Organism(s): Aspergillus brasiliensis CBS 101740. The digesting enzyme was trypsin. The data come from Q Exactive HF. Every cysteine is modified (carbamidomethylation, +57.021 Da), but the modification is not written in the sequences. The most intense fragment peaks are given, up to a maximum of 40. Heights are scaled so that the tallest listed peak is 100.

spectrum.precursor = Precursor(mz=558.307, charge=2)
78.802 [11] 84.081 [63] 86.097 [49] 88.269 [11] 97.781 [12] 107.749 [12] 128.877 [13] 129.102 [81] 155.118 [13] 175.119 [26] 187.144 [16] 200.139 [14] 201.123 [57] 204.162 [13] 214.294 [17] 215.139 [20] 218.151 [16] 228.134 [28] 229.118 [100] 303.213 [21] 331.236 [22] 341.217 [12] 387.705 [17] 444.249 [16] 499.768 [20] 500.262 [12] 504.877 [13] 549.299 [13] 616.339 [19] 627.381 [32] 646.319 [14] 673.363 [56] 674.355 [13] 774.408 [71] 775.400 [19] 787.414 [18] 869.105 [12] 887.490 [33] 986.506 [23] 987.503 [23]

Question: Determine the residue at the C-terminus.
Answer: K (lysine).

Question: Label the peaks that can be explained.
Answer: 303.213 [y2+ +RK]; 616.339 [y5+ +PTD]; 673.363 [y6+ +G]; 774.408 [y7+ +T]; 387.705 [y7++]; 887.490 [y8+ +I]; 444.249 [y8++]; 229.118 [b2+ +VE]; 129.102 [y1-H2O+]; 499.768 [y9-H2O++]; 201.123 [a2+]; 549.299 [precursor-H2O++]; 187.144 [int. IT-CO]; 215.139 [int. IT]; 84.081 [imm(K-NH3)]; 86.097 [imm(L/I)]

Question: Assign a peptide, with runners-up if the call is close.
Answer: VEITGPTDRK (firm)

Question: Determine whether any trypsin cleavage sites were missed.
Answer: 1 skipped, after R9.

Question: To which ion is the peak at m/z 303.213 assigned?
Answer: The ion observed at m/z 303.213 is y2+. It represents the last 2 residues (RK), charge 1+.

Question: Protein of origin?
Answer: Malate synthase (ASPBRDRAFT_46355, A0A1L9UBU2), residues 93 to 102.